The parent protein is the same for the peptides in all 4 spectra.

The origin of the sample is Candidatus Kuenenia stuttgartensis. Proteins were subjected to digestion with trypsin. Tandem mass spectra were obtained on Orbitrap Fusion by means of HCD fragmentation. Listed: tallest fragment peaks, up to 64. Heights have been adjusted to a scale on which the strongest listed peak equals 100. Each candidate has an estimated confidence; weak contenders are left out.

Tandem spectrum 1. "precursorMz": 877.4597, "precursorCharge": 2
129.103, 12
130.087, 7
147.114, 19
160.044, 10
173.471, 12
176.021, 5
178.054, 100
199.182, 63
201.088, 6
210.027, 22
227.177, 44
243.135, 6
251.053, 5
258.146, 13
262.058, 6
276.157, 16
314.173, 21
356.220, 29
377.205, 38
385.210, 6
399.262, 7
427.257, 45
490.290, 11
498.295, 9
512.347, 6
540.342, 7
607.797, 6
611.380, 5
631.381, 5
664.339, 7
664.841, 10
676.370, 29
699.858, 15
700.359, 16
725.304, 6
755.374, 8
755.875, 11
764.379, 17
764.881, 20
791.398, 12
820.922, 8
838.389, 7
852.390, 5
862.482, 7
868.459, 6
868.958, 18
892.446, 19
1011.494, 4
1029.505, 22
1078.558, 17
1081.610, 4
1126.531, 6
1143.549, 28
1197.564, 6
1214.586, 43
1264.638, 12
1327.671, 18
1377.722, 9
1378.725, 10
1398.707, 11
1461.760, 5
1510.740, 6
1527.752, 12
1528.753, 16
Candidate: LIEALANHTDWLTEK 99%
Fragment assignments:
y1-H2O	129.10
y1-NH3	130.09
y1	147.11
a2	199.18
int EA	201.09
b2	227.18
int IE	243.14
y2-H2O	258.15
y2	276.16
int IEA	314.17
b3	356.22
y3	377.21
int EALA	385.21
a4	399.26
b4	427.26
y4	490.29
a5	512.35
b5	540.34
y10++	607.80
b6	611.38
y11++	664.34
y11++ isotope	664.84
y5	676.37
y12++	699.86
y12++ isotope	700.36
y13-H2O++	755.37
y13-H2O++ isotope	755.88
y13++	764.38
y13++ isotope	764.88
y6	791.40
y14++	820.92
b8	862.48
precursor-H2O++	868.46
precursor-NH3++	868.96
y7	892.45
y8-H2O	1011.49
y8	1029.51
b10	1078.56
y9-NH3	1126.53
y9	1143.55
y10-NH3	1197.56
y10	1214.59
b11	1264.64
y11	1327.67
b12	1377.72
b12 isotope	1378.73
y12	1398.71
y13	1527.75
y13 isotope	1528.75

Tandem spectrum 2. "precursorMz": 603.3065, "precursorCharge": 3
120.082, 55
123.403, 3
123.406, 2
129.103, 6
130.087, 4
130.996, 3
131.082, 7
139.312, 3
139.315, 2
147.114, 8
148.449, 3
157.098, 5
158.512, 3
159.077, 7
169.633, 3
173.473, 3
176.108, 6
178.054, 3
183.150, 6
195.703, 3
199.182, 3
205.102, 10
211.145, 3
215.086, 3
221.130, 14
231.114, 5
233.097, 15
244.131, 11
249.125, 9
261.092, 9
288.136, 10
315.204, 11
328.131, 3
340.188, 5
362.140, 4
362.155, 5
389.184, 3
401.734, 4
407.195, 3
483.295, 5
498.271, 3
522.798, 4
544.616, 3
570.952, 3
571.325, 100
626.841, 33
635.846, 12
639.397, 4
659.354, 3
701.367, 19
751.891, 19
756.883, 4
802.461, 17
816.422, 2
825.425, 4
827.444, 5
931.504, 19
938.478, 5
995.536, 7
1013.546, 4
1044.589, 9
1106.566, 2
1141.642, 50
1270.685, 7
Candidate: GTFTMEPLEYRPAPAK 99%
Fragment assignments:
F immonium	120.08
y1-H2O	129.10
y1-NH3	130.09
a2	131.08
y1	147.11
b2	159.08
int PL-CO	183.15
int TM-CO	205.10
int PL	211.15
int TM-H2O	215.09
int TF-CO	221.13
int TF-H2O	231.11
int TM	233.10
int TF	249.13
int ME	261.09
b3-H2O	288.14
y3	315.20
int EPL	340.19
int TME	362.14
b4-H2O	389.18
y7++	401.73
b4	407.20
y5	483.30
y9++	522.80
y10++	571.33
y11-H2O++	626.84
y11++	635.85
y6	639.40
int PLEYR	659.35
y12++	701.37
y13++	751.89
y7	802.46
y14-H2O++	816.42
y14++	825.43
y8	931.50
y9	1044.59
y10	1141.64
y11	1270.69

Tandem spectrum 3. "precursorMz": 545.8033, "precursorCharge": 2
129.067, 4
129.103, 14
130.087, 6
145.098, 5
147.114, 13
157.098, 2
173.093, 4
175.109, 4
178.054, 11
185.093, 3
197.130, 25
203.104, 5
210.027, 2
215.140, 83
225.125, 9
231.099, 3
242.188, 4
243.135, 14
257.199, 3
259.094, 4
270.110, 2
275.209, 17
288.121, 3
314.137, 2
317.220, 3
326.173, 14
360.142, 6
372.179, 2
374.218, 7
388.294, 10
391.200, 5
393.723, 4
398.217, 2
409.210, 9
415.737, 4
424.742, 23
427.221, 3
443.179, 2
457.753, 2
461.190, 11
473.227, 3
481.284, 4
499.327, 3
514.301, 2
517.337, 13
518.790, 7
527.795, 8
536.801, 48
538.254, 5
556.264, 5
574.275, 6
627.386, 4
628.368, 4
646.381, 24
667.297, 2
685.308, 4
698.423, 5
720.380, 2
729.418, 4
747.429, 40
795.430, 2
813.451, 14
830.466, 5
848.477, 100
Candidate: EITTEEIKK 99%
Fragment assignments:
y1-H2O	129.10
y1-NH3	130.09
y1	147.11
int TT-CO	175.11
int TT-H2O	185.09
int TT	203.10
a2	215.14
b2-H2O	225.13
int TE	231.10
int IK	242.19
b2	243.14
y2-H2O	257.20
int EE	259.09
y2	275.21
b3-H2O	326.17
int TEE	360.14
int EEI	372.18
y6++	374.22
y3	388.29
y7-H2O++	415.74
y7++	424.74
b4-H2O	427.22
int TTEE	461.19
int TEEI	473.23
y8++	481.28
y4-H2O	499.33
y4	517.34
precursor-H2O++	536.80
b5-H2O	556.26
b5	574.28
y5-H2O	628.37
y5	646.38
b6-H2O	685.31
y6-H2O	729.42
y6	747.43
y7-H2O	830.47
y7	848.48

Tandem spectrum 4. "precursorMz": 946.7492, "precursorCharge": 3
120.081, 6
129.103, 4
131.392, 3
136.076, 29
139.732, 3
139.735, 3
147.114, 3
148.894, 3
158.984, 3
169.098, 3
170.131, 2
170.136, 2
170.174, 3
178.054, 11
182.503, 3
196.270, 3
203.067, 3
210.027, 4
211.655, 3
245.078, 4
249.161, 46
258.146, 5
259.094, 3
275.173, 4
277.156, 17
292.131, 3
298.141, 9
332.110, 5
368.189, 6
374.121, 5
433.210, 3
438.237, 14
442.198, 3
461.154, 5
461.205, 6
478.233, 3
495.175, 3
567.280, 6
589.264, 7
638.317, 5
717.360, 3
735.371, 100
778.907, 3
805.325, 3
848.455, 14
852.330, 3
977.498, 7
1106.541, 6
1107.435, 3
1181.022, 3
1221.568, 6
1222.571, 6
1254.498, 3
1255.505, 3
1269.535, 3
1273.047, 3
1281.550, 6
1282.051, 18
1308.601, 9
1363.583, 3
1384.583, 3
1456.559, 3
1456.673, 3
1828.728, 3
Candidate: IYSDEEDKTGMNFSDEEIPAEYQK 99%
Fragment assignments:
F immonium	120.08
y1-H2O	129.10
Y immonium	136.08
y1	147.11
int PA	169.10
int SD	203.07
int DE	245.08
a2	249.16
y2-NH3	258.15
int EE	259.09
y2	275.17
b2	277.16
int YQ	292.13
int PAE	298.14
int SDE	332.11
y6++	368.19
int DEE	374.12
y3	438.24
int SDEE	461.15
b4-H2O	461.21
int YSDE	495.18
y4	567.28
int PAEYQ	589.26
y5	638.32
y6-H2O	717.36
y6	735.37
y7	848.46
b7	852.33
y8	977.50
y9	1106.54
y10	1221.57
y10 isotope	1222.57
b11	1269.54
y22-NH3++	1273.05
y22++	1281.55
y22++ isotope	1282.05
y11	1308.60

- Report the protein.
  Elongation factor G (fusA, Q1Q141, Kuenenia stuttgartiensis).

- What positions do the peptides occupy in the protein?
  IYSDEEDKTGMNFSDEEIPAEYQK (181-204), LIEALANHTDWLTEK (213-227), EITTEEIKK (233-241), GTFTMEPLEYRPAPAK (664-679).

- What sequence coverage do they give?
  They account for 64 of the protein's 685 residues (9%).